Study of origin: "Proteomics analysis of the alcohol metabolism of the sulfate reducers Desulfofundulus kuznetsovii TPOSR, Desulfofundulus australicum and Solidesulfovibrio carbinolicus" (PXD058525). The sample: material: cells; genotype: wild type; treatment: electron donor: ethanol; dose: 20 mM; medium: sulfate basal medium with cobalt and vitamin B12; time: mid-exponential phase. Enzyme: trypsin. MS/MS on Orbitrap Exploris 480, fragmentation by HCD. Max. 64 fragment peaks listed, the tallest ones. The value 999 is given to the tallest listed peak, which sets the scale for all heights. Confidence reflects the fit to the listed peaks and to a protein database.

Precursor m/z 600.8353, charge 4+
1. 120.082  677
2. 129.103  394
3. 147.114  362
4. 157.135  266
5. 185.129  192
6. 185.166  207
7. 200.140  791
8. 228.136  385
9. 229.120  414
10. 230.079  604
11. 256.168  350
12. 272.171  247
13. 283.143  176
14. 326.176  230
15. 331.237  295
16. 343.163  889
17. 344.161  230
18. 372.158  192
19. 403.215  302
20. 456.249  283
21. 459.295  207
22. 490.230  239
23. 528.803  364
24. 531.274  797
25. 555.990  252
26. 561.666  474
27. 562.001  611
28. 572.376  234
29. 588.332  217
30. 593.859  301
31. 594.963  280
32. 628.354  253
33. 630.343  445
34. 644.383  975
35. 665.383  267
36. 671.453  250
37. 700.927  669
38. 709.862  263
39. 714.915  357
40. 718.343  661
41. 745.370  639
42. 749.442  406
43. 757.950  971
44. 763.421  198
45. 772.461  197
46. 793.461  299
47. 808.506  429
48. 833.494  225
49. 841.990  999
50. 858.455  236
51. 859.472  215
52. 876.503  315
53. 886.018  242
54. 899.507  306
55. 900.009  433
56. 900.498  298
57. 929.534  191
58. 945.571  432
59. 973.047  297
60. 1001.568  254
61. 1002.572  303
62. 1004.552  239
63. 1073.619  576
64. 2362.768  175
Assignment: IDNLFDPANITLQHHVLQALK 99%
PTMs: none | Elemental formula: C109H174N30O31 | Calculated mass: 2399.2961 Da | Mass error: +6.6 ppm | Intensity explained: 66% | Backbone bonds with an ion: 18 of 20 | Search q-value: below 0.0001 | Neutral mass: 2399.312 Da | Residues whose order the peaks leave open: I1-D2, A19-L20
Interpreted peaks: imm F (120.082), y_1-H2O (129.103), y_1 (147.114), int(AL-CO) (157.135), int(AL) (185.129), int(NL-CO) (200.140), int(NL) (228.136), b_2 (229.120), int(DN) (230.079), int(PAN) (283.143), y_3 (331.237), b_3 (343.163), b_4 (456.249), y_4 (459.295), int(DNLF) (490.230), y_9-NH3++ (528.803), y_15+++ (561.666), y_15+++ iso1 (562.001), y_5 (572.376), y_10++ (593.859), y_11++ (644.383), y_6 (671.453), y_12++ (700.927), b_6 (718.343), y_13-NH3++ (749.442), y_13++ (757.950), y_14++ (793.461), y_7 (808.506), y_15-NH3++ (833.494), y_15++ (841.990), y_16++ (899.507), y_16++ iso1 (900.009), y_8 (945.571), y_17++ (973.047), y_9 (1073.619)